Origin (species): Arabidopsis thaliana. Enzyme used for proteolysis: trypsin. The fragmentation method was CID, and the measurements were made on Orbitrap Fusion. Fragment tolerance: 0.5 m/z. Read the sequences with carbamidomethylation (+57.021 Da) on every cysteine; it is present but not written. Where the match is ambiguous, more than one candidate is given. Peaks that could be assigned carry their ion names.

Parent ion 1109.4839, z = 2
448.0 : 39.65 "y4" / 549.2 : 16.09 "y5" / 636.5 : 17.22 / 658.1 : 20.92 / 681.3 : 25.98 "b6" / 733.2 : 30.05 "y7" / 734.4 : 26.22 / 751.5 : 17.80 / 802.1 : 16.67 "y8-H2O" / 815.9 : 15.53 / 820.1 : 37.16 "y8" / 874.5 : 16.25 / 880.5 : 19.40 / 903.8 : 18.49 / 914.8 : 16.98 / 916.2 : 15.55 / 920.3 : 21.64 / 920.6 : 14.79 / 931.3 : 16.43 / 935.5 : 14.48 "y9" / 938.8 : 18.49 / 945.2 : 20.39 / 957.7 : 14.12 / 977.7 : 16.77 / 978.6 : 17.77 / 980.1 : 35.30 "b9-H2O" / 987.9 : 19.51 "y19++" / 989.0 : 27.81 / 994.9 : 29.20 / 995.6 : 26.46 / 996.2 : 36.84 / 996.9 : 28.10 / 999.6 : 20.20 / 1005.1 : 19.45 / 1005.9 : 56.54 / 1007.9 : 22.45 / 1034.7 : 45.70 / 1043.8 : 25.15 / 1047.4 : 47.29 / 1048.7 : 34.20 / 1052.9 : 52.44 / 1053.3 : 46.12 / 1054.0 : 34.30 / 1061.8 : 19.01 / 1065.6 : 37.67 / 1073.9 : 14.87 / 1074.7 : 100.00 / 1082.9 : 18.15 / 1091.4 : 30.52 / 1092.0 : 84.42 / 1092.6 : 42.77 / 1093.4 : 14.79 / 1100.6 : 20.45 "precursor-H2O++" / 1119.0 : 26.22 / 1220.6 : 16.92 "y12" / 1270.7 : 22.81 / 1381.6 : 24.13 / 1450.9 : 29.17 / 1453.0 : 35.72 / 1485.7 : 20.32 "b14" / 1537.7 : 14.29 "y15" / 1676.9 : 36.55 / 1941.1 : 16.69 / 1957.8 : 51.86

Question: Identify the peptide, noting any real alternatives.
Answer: ENATQHSETVGEDSPSTADSR, probability 99%

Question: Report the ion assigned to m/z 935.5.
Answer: m/z 935.5 corresponds to y9, i.e. the last 9 residues (DSPSTADSR), charge 1+.

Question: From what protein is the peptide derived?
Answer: Protein TIME FOR COFFEE (TIC, Q94KE2), residues 949 to 969 (shared; other genes: 4).

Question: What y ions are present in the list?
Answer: y4, y5, y7, y8, y9, y12, y15 and y19.

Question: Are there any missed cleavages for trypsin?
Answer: No site was missed.